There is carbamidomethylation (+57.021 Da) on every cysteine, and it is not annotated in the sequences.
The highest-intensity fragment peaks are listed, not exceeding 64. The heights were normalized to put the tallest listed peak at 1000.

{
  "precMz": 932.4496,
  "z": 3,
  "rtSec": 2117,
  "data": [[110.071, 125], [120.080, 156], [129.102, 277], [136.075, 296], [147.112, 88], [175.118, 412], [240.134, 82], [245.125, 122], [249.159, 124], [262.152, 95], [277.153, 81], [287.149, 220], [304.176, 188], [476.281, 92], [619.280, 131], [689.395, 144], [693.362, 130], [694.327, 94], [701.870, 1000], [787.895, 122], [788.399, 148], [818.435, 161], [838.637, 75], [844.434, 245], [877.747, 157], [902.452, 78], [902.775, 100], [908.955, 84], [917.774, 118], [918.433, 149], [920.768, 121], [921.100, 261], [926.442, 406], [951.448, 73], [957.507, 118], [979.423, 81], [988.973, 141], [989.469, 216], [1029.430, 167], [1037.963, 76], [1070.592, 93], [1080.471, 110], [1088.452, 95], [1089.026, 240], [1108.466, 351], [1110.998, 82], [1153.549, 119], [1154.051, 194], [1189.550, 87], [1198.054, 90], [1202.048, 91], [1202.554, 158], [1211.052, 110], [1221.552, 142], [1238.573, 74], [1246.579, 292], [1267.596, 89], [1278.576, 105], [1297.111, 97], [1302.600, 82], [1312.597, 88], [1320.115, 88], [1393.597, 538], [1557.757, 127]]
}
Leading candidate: FRGEESLCEIGDNNSIRENVTISR
Confidence: 99%
Modified residues: only the fixed ones; Bond coverage: 16 of 23; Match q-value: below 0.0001; Precursor neutral mass: 2794.327 Da
Identified fragments: 120.080 = imm(F) | 175.118 = y1+ | 245.125 = y2-NH3+ | 262.152 = y2+ | 287.149 = b2-NH3+ | 304.176 = b2+ | 476.281 = y4+ | 619.280 = b5+ | 689.395 = y6+ | 693.362 = y12-NH3++ | 701.870 = y12++ | 787.895 = y14++ | 788.399 = y14++ iso1 | 818.435 = y7+ | 844.434 = y15++ | 908.955 = y16++ | 926.442 = p-H2O+++ | 957.507 = y8-NH3+ | 979.423 = b8+ | 988.973 = y17++ | 989.469 = y17++ iso1 | 1070.592 = y9-NH3+ | 1080.471 = a9+ | 1089.026 = y19++ | 1108.466 = b9+ | 1110.998 = b19++ | 1153.549 = y20++ | 1154.051 = y20++ iso1 | 1202.048 = b21-H2O++ | 1202.554 = b21-NH3++ | 1211.052 = b21++ | 1221.552 = b10+ | 1246.579 = y22++ | 1267.596 = b22++ | 1278.576 = b11+ | 1302.600 = b23-NH3++ | 1393.597 = b12+ | 1557.757 = y14-NH3+

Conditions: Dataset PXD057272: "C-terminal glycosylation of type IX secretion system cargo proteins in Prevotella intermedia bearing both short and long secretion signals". Sample from Prevotella intermedia ATCC 25611 = DSM 20706. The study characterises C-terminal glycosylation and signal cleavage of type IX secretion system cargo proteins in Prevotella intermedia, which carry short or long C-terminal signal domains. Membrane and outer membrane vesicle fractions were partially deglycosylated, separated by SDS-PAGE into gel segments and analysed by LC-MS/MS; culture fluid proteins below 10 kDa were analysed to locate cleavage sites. Experimental condition: strain: ATCC 25611; medium: brain-heart infusion and tryptic soy broth with hemin, vitamin K and cysteine; time: 24 h growth. Digest: trypsin. The peptides were measured on Orbitrap Fusion Lumos.